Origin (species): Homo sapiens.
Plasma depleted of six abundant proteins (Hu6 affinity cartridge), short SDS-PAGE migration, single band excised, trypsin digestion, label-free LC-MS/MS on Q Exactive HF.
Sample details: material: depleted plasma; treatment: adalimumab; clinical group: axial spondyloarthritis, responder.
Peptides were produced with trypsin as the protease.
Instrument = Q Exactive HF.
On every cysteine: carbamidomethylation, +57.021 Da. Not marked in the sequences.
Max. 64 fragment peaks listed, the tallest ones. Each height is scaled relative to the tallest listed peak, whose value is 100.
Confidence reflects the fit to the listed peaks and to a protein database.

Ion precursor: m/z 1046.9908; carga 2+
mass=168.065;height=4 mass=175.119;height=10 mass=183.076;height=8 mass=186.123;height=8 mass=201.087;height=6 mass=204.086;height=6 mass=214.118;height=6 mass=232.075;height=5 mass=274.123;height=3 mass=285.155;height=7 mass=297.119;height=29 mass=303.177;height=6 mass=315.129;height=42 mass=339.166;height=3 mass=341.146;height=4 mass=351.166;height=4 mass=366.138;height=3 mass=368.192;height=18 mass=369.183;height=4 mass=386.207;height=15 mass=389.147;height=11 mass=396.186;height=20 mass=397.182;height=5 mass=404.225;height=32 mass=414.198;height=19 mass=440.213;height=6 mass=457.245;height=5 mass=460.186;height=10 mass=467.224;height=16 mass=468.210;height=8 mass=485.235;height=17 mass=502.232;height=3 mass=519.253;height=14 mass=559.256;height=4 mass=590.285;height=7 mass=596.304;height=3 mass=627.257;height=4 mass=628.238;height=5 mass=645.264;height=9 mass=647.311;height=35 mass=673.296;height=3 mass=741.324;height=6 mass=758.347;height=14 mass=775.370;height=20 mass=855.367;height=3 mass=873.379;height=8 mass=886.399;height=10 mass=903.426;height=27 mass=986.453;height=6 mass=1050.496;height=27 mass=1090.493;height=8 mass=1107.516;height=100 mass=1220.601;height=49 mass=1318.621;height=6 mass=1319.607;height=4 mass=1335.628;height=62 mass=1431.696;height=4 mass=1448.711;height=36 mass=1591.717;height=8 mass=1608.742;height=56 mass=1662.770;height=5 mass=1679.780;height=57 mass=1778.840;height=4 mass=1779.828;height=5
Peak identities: y1 (175.119), y2 (303.177), y3 (404.225), y4 (519.253), y5 (590.285), y6 (647.311), y7 (775.370), y8 (903.426), y9 (1050.496), y10 (1107.516), y11 (1220.601), y12 (1335.628), y13 (1448.711), y14 (1608.742), y15 (1679.780), y16 (1778.840), b2 (201.087), b3 (315.129), b4 (414.198), b5 (485.235), b6 (645.264), b7 (758.347), b8 (873.379), b9 (986.453), y8-NH3 (886.399), y10-NH3 (1090.493), y13-NH3 (1431.696), y14-NH3 (1591.717), b2-H2O (183.076), b3-H2O (297.119), b4-H2O (396.186), b5-H2O (467.224), b5-NH3 (468.210), b6-H2O (627.257), b6-NH3 (628.238), b7-NH3 (741.324), b8-H2O (855.367), NV-CO internal (186.123), NV internal (214.118), AC internal (232.075), CL internal (274.123), ANV internal (285.155), CLD internal (389.147), ACLD internal (460.186), CLDL internal (502.232), y16 M+1 (1779.828)
Putative peptide: EANVACLDLGFQQGADTQR, probability 0.99
Molecular formula: C86H137N27O32S | Calculated monoisotopic mass: 2091.9644 Da | Share of listed intensity explained: 89% | From protein: Complement factor I (CFI, P05156) | Protein positions: 149-167